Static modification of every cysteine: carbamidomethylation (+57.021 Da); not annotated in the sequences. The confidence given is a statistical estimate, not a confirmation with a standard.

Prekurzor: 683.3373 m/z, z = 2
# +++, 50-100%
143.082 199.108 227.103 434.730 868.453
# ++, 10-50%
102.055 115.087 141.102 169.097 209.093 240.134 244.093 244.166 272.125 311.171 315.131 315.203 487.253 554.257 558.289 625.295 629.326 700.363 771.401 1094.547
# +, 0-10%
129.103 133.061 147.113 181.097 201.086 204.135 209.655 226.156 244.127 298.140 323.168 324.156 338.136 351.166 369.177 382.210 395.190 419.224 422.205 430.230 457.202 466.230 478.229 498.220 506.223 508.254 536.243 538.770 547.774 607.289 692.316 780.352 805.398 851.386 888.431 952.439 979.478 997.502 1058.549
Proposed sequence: AAEPEPAAAAGDAPK
ID confidence: 0.99
Also possible: none
Modifications: none
Monoisotopic mass: 1364.6572 Da
Error: +2.1 ppm
Backbone bonds with an ion: 13 of 14
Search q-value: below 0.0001
Protein match: Brain abundant membrane attached signal protein 1 (BASP1, A0ABI7YMM6)
Residues: 127-141
Precursor neutral mass: 1364.660 Da
Order not shown by the fragments: none
Labelled peaks: 147.113 is y1, 244.166 is y2, 315.203 is y3, 430.230 is y4, 487.253 is y5, 558.289 is y6, 629.326 is y7, 700.363 is y8, 771.401 is y9, 868.453 is y10, 434.730 is y10^2+, 997.502 is y11, 1094.547 is y12, 547.774 is y12^2+, 143.082 is b2, 272.125 is b3, 369.177 is b4, 498.220 is b5, 129.103 is y1-18, 226.156 is y2-18, 979.478 is y11-18, 538.770 is y12-18^2+, 351.166 is b4-18, 115.087 is a2, 244.127 is a3, 141.102 is internal-PA-28, 169.097 is internal-PA, 199.108 is internal-EP-28, 201.086 is internal-AE, 209.093 is internal-EP-18, 227.103 is internal-EP, 240.134 is internal-PAA, 244.093 is internal-AGD, 298.140 is internal-AEP, 311.171 is internal-PAAA, 315.131 is internal-AAGD, 324.156 is internal-PEP, 382.210 is internal-PAAAA, 395.190 is internal-PEPA, 466.230 is internal-PEPAA, 102.055 is imm(E)

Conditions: Organism of origin: Felis catus. The sample: material: brain tissue; health: healthy. Proteolysis was carried out with trypsin. MS2 spectra: HCD, acquired on Q Exactive HF.